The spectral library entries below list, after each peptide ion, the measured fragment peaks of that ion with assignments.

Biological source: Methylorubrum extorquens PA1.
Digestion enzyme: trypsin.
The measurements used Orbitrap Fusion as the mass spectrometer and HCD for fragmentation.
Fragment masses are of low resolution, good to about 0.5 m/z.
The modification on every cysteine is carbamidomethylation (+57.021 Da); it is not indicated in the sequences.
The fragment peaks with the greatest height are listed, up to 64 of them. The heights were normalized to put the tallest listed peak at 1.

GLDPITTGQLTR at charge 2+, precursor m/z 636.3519
129.1 <0.044>, 131.3 <0.090>, 136.0 <0.098>, 143.2 <0.265> [a2], 171.1 <0.228> [b2], 175.2 <0.101> [y1], 183.1 <0.448>, 185.0 <0.074>
193.0 <0.081>, 208.2 <0.036>, 211.1 <0.226>, 213.2 <0.083>, 214.1 <0.056>, 230.3 <0.041>, 242.1 <0.060>, 258.2 <0.040>
276.0 <0.052> [y2], 286.0 <0.168> [b3], 312.2 <0.102>, 326.2 <0.049>, 354.2 <0.037>, 377.2 <0.074>, 383.2 <0.090> [b4], 383.9 <0.040>
389.2 <0.122> [y3], 409.2 <0.037>, 427.3 <0.078>, 468.2 <0.098>, 475.8 <0.078>, 484.8 <0.203> [y9-H2O++], 493.8 <0.501> [y9++], 494.6 <0.059>
496.2 <0.041> [b5], 510.1 <0.043>, 517.2 <0.055> [y4], 533.3 <0.045>, 551.4 <0.105> [y10++], 557.3 <0.067> [y5-NH3], 574.4 <0.235> [y5], 586.0 <0.082>
586.8 <0.040>, 605.6 <0.038>, 610.2 <0.049>, 618.2 <0.039>, 627.4 <0.093> [precursor-H2O++], 628.3 <0.053>, 661.5 <0.071>, 675.4 <0.317> [y6]
676.7 <0.050>, 714.6 <0.072>, 715.4 <0.040>, 758.5 <0.045> [y7-H2O], 776.5 <1.000> [y7], 777.4 <0.255> [y7 isotope], 889.6 <0.139> [y8], 890.6 <0.064> [y8 isotope]
913.6 <0.052>, 986.6 <0.316> [y9], 987.6 <0.131> [y9 isotope], 1007.5 <0.057>, 1008.6 <0.050>, 1029.6 <0.154>, 1030.7 <0.062>, 1101.7 <0.073> [y10]
Confidence: 99%

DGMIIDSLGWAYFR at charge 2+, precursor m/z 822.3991
120.3 <0.131> [imm. F], 175.3 <0.129> [y1], 179.1 <0.123>, 265.3 <0.110>, 285.1 <0.105>, 304.1 <1.000> [b3], 311.1 <0.113>, 322.1 <0.185> [y2]
341.2 <0.096>, 371.4 <0.115>, 372.1 <0.134>, 392.3 <0.102>, 399.2 <0.167> [b4-H2O], 400.0 <0.093>, 417.1 <0.344> [b4], 418.2 <0.122> [b4 isotope]
419.3 <0.355>, 438.9 <0.150>, 450.0 <0.153>, 466.4 <0.098>, 485.0 <0.253>, 495.5 <0.154>, 504.8 <0.156>, 506.3 <0.094>
526.3 <0.120>, 527.9 <0.178>, 542.9 <0.161>, 549.9 <0.222>, 556.3 <0.103> [y4], 558.2 <0.182> [y9++], 574.6 <0.142>, 577.3 <0.103>
589.1 <0.110>, 600.3 <0.106>, 603.6 <0.113>, 618.0 <0.218>, 628.2 <0.276>, 679.3 <0.095>, 687.5 <0.168>, 703.1 <0.108>
725.6 <0.155>, 752.7 <0.096>, 758.9 <0.106>, 788.1 <0.224>, 799.5 <0.689> [y6], 800.4 <0.094> [y6 isotope], 809.3 <0.217>, 816.2 <0.691>
816.9 <0.103>, 817.7 <0.118>, 865.3 <0.267>, 885.4 <0.123>, 922.2 <0.118>, 972.7 <0.100>, 999.6 <0.224> [y8], 1018.1 <0.171>
1043.7 <0.130>, 1052.5 <0.100>, 1096.4 <0.168>, 1114.6 <0.342> [y9], 1115.6 <0.100> [y9 isotope], 1227.8 <0.328> [y10], 1228.8 <0.281> [y10 isotope], 1401.4 <0.117>
Confidence: 99%

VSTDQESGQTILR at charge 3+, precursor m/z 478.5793
120.2 <0.261>, 129.2 <0.865>, 130.1 <0.299>, 143.1 <0.249>, 147.3 <0.372>, 157.1 <0.237> [y1-H2O], 159.1 <0.462> [a2], 175.1 <0.920> [y1]
185.3 <0.897>, 186.2 <0.286>, 187.1 <0.555> [b2], 199.2 <0.456>, 200.2 <0.267>, 213.2 <0.247>, 218.2 <0.353>, 244.1 <0.263>
288.1 <0.849> [y2 or b3], 303.1 <0.247>, 314.1 <0.300>, 317.2 <0.291>, 338.3 <0.372>, 354.1 <0.288>, 377.9 <0.350>, 396.1 <0.236>
400.9 <0.241>, 402.6 <0.329> [b8++], 408.6 <0.245>, 411.3 <0.301>, 439.0 <0.235>, 446.9 <0.574>, 448.3 <0.762>, 466.5 <0.283>
467.3 <0.250>, 468.7 <0.290>, 490.4 <0.237>, 491.0 <0.249>, 494.8 <0.236>, 502.3 <1.000> [y4], 504.3 <0.276>, 507.3 <0.259> [y9-H2O++]
536.9 <0.339>, 542.3 <0.379>, 563.1 <0.261>, 568.1 <0.301>, 580.2 <0.239>, 590.3 <0.234>, 600.2 <0.319>, 603.3 <0.372>
612.2 <0.400>, 613.5 <0.245>, 636.7 <0.303>, 643.3 <0.235>, 646.5 <0.274>, 658.6 <0.296>, 668.2 <0.276>, 669.4 <0.633>
670.6 <0.268>, 684.3 <0.459>, 687.4 <0.373> [y6], 691.1 <0.345>, 740.8 <0.294>, 756.7 <0.382>, 774.7 <0.343>, 818.9 <0.252>
Confidence: 99%

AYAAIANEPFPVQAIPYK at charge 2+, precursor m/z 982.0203
136.2 <0.066> [imm. Y], 147.2 <0.113> [y1], 169.2 <0.061>, 185.2 <0.052>, 207.1 <0.060> [a2], 233.1 <0.149>, 235.1 <0.214> [b2], 256.1 <0.106>
261.1 <0.136>, 282.1 <0.062>, 285.2 <0.078>, 296.9 <0.062>, 299.3 <0.068>, 306.2 <0.586> [b3], 310.1 <0.096> [y2], 327.2 <0.202>
332.1 <0.062>, 349.0 <0.119> [a4], 374.1 <0.064>, 377.1 <0.692> [b4], 396.2 <0.064>, 398.2 <0.083>, 403.3 <0.101>, 407.2 <1.000> [y3]
408.3 <0.080> [y3 isotope], 414.3 <0.091>, 420.2 <0.054>, 445.2 <0.172>, 448.2 <0.258>, 462.2 <0.191> [a5], 481.2 <0.052>, 490.2 <0.191> [b5]
499.4 <0.102>, 509.3 <0.119>, 516.3 <0.094>, 520.3 <0.091> [y4], 533.5 <0.061> [a6], 543.0 <0.070>, 561.3 <0.071> [b6], 591.3 <0.057> [y5]
595.7 <0.057>, 604.1 <0.058>, 640.4 <0.068>, 674.3 <0.078>, 675.4 <0.057>, 719.4 <0.089> [y6], 725.7 <0.065>, 753.5 <0.150>
754.3 <0.079>, 787.5 <0.059> [b8-NH3], 803.7 <0.064>, 804.5 <0.152> [b8], 884.5 <0.052> [b9-NH3], 905.6 <0.057>, 915.7 <0.191> [y8], 974.0 <0.070>
976.1 <0.061>, 1159.7 <0.572> [y10], 1160.8 <0.140> [y10 isotope], 1223.3 <0.052>, 1288.8 <0.092> [y11], 1316.8 <0.052>, 1402.8 <0.057> [y12], 1473.9 <0.070> [y13]
Confidence: 99%

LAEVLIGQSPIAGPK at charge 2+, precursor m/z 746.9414
120.2 <0.239>, 157.2 <0.181> [a2], 169.1 <0.175>, 171.1 <0.110>, 185.2 <0.167> [b2], 186.1 <0.150>, 199.2 <0.380>, 210.2 <0.107>
213.1 <0.124>, 219.0 <0.242>, 228.2 <0.157>, 270.1 <0.373>, 299.8 <0.184>, 314.2 <0.526> [b3], 315.4 <0.109>, 355.2 <0.225> [y4-NH3]
369.3 <0.151>, 381.5 <0.118>, 382.4 <0.123>, 383.3 <0.502>, 385.2 <0.361> [a4], 413.3 <0.542> [b4], 414.2 <0.167> [b4 isotope], 427.4 <0.113>
437.3 <0.154>, 485.3 <0.116> [y5], 487.0 <0.177>, 498.2 <0.207>, 499.3 <0.161>, 508.5 <0.225>, 526.3 <0.278> [b5], 527.3 <0.223>
528.7 <0.123>, 531.3 <0.146>, 581.5 <0.114>, 583.5 <0.189>, 596.1 <0.193>, 609.6 <0.153>, 611.5 <0.112> [a6], 614.0 <0.170>
669.3 <0.213> [y7], 670.5 <0.710>, 671.5 <0.137>, 709.4 <0.220>, 711.3 <0.201>, 763.7 <0.132>, 785.4 <0.228>, 786.5 <0.132>
801.2 <0.129>, 839.2 <0.122>, 854.6 <1.000> [y9], 855.6 <0.491> [y9 isotope], 860.1 <0.125>, 884.7 <0.165>, 885.7 <0.116>, 899.8 <0.177>
905.4 <0.107>, 932.5 <0.112>, 967.8 <0.459> [y10], 968.6 <0.331> [y10 isotope], 1012.6 <0.206>, 1013.7 <0.121>, 1080.6 <0.125> [y11], 1081.7 <0.404>
Confidence: 98%

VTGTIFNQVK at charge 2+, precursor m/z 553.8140
128.2 <0.359>, 129.2 <0.081>, 131.2 <0.071>, 138.1 <0.049>, 147.2 <0.101> [y1], 155.0 <0.051>, 159.1 <0.107>, 173.1 <0.919> [a2]
183.2 <0.102> [b2-H2O], 187.1 <0.054>, 201.1 <0.633> [b2], 204.1 <0.066>, 229.1 <0.051>, 235.5 <0.051>, 240.1 <0.110> [b3-H2O], 242.0 <0.098>
246.1 <0.072> [y2], 254.3 <0.109>, 260.1 <0.087>, 341.1 <0.206> [b4-H2O], 341.9 <0.085>, 355.2 <0.092>, 356.1 <0.058>, 357.3 <0.081> [y3-NH3]
359.2 <0.152> [b4], 373.4 <0.062>, 374.2 <0.060>, 374.8 <0.091> [y6++], 383.2 <0.052>, 390.1 <0.095>, 406.5 <0.058>, 416.4 <0.131> [y7-H2O++]
426.4 <0.072>, 436.1 <0.097>, 444.6 <0.141>, 445.4 <0.054>, 473.2 <0.070>, 480.2 <0.065>, 488.3 <0.212> [y4], 489.3 <0.069> [y4 isotope]
495.4 <0.293> [y9-H2O++], 526.5 <0.062>, 544.9 <0.184> [precursor-H2O++], 562.4 <0.108>, 565.1 <0.053>, 601.4 <0.102> [b6-H2O], 609.6 <0.078>, 612.8 <0.070>
615.5 <0.059>, 618.4 <0.065> [y5-NH3], 635.4 <0.762> [y5], 636.5 <0.157> [y5 isotope], 698.4 <0.072>, 748.6 <0.324> [y6], 749.6 <0.060> [y6 isotope], 849.5 <0.074> [y7]
888.8 <0.191>, 889.6 <0.066> [y8-NH3], 906.5 <1.000> [y8], 907.6 <0.169> [y8 isotope], 967.6 <0.050>, 1007.7 <0.403> [y9], 1008.6 <0.073> [y9 isotope], 1017.7 <0.118>
Confidence: 99%